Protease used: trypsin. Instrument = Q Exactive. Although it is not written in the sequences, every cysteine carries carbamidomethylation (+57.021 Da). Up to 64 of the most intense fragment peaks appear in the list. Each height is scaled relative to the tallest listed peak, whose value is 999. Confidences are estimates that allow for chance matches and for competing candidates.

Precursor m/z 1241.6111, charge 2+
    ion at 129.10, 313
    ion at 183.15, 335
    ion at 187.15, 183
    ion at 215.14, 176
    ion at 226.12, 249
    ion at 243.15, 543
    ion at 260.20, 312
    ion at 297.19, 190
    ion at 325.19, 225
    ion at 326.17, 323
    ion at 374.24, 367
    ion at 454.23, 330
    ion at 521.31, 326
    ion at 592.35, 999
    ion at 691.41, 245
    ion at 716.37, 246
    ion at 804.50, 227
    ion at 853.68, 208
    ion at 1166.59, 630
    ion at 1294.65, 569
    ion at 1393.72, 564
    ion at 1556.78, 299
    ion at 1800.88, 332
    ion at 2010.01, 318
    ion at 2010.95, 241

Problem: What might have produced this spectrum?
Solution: LTEEPINEYVQSCDIVAFNKI - firm

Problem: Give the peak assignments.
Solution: 187.15 (a2), 215.14 (b2), 243.15 (int. NK), 260.20 (y2), 325.19 (int. PIN), 326.17 (b3-H2O), 374.24 (y3), 454.23 (int. EPIN), 521.31 (y4), 592.35 (y5), 691.41 (y6), 804.50 (y7), 1166.59 (y10), 1294.65 (y11), 1393.72 (y12), 1556.78 (y13), 2010.01 (y17)

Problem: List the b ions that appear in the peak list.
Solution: b2.

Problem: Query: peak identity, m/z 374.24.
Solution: The ion observed at m/z 374.24 is y3. It represents the last 3 residues (NKI), charge 1+.